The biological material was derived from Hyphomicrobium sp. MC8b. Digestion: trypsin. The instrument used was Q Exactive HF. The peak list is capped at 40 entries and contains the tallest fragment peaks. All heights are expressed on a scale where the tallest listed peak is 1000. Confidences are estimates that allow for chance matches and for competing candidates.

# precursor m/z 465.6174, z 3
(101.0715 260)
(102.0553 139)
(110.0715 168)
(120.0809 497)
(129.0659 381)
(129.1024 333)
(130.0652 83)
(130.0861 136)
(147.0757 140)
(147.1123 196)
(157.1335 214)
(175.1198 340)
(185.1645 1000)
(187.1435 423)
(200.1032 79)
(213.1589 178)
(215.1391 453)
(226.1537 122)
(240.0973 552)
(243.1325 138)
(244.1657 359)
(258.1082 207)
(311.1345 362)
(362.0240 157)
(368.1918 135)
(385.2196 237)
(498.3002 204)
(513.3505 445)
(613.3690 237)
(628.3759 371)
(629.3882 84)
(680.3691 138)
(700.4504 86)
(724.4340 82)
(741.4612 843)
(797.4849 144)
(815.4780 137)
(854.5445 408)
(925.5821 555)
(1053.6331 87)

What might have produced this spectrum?
- VLEQAILDRLPK (99%)

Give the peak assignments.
{"imm(Q)": 101.0715, "imm(E)": 102.0553, "y1-H2O": 129.1024, "y1-NH3": 130.0861, "y1": 147.1123, "a2": 185.1645, "QA internal": 200.1032, "b2": 213.1589, "LE-CO internal": 215.1391, "y2-H2O": 226.1537, "EQ-H2O internal": 240.0973, "LE internal": 243.1325, "y2": 244.1657, "EQ internal": 258.1082, "LDR internal": 385.2196, "ILDR internal": 498.3002, "y4": 513.3505, "y5": 628.3759, "y6-NH3": 724.4340, "y6": 741.4612, "y7": 854.5445, "y8": 925.5821, "y9": 1053.6331}